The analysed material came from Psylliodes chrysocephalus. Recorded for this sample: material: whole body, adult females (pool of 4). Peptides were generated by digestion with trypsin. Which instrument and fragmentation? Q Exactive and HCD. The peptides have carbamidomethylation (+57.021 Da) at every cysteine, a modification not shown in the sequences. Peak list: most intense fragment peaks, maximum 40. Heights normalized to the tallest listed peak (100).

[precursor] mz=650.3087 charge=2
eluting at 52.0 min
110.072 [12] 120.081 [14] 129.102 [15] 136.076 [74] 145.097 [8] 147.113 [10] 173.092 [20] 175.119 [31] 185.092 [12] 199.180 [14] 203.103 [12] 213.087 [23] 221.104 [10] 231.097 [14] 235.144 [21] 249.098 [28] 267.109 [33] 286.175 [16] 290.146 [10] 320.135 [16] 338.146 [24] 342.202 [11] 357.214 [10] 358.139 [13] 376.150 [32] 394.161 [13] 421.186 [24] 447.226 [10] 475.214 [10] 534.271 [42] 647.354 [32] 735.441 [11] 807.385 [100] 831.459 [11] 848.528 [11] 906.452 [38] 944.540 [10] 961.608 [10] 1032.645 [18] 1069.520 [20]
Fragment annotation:
- 175.119: y1
- 290.146: y2
- 421.186: y3
- 534.271: y4
- 647.354: y5
- 807.385: y6
- 906.452: y7
- 1069.520: y8
- 231.097: b2
- 394.161: b3
- 213.087: b2-18
- 376.150: b3-18
- 475.214: b4-18
- 203.103: a2
- 136.076: immonium Y
Candidate sequences:
  ETYVCILMDR, confident
Mods: only the fixed ones
Elemental formula: C55H90N14O18S2
Precursor error: +2.3 ppm
Share of listed intensity explained: 56%
Cleavages seen: 8 of 9
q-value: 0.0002
Species: Psylliodes chrysocephalus
Neutral mass: 1298.603 Da
Order not fixed by the main ion series: E1-T2
Probable co-eluting peptide: TALAIDTIINQK [z=2] - y1 147.113, b2 173.092, b3 286.175, b4 357.214, y7 831.459, y8 944.540